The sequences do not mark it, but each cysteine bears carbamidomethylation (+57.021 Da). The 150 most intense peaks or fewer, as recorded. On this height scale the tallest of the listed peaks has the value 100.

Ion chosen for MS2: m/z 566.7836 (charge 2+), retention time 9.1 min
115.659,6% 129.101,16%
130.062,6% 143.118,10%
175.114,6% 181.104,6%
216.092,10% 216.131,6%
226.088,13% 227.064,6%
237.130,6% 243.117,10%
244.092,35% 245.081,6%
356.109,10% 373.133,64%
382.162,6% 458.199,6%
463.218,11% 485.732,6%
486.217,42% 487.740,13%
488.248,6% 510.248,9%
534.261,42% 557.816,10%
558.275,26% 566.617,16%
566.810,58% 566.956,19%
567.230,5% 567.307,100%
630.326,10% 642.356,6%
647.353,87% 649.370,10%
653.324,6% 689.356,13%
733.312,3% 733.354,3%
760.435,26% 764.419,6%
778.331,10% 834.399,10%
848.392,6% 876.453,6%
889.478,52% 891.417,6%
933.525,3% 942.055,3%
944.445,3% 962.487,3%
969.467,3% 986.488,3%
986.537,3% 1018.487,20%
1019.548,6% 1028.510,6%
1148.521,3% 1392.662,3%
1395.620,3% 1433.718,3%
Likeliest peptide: NEEILANSSR (99%)
Modified residues: none
Bonds covered: 5 of 9
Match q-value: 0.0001
Residues whose order the peaks leave open: N1-E2, N7-R10
Marked peaks: 227.064 = b2-NH3, 244.092 = b2, 356.109 = b3-NH3, 373.133 = b3, 463.218 = y4, 486.217 = b4, 534.261 = y5, 558.275 = p-NH3++, 630.326 = y6-NH3, 647.353 = y6, 653.324 = b6-NH3, 760.435 = y7, 889.478 = y8

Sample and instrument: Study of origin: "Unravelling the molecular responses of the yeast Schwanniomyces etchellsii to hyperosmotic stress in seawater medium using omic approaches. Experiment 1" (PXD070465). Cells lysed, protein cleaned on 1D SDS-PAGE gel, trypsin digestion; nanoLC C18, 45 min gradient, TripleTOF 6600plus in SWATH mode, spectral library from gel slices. Recorded for this sample: organism: Schwanniomyces etchellsii; strain: CECT 11406; material: yeast cells. Proteolysis: trypsin. Acquired on TripleTOF 6600+.